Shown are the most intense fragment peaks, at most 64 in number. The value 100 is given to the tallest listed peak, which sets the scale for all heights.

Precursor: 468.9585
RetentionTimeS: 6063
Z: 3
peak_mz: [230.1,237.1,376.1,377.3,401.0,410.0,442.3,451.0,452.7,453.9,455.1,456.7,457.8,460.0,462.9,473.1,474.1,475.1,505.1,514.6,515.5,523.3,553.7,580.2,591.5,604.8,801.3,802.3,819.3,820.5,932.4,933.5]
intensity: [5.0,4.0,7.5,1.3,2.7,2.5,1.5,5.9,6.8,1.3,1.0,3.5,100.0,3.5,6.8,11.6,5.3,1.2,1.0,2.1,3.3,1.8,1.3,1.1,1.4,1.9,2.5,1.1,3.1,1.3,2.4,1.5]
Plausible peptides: {"[TMT6plex]-QVFQSLPK[TMT6plex]": "uncertain, 40%", "[TMT6plex]-FQLNSLPK[TMT6plex]": "outside chance, 15%", "something unlisted": "uncertain, 45%"}
Measured neutral mass: 1403.854 Da
Peak labels, taking the likeliest candidate: 457.8 (b6-18^2+) | 473.1 (y2) | 376.1 (y1) | 462.9 (p-18^3+) | 237.1 (y2^2+) | 819.3 (b5) | 410.0 (b5^2+) | 932.4 (b6) | 933.5 (b6 M+1) | 377.3 (y1 M+1)

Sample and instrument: The study's record names Homo sapiens and Mus musculus. The proteins were cleaved with trypsin. Fragmentation technique: CID. Fragment tolerance: 0.5 m/z.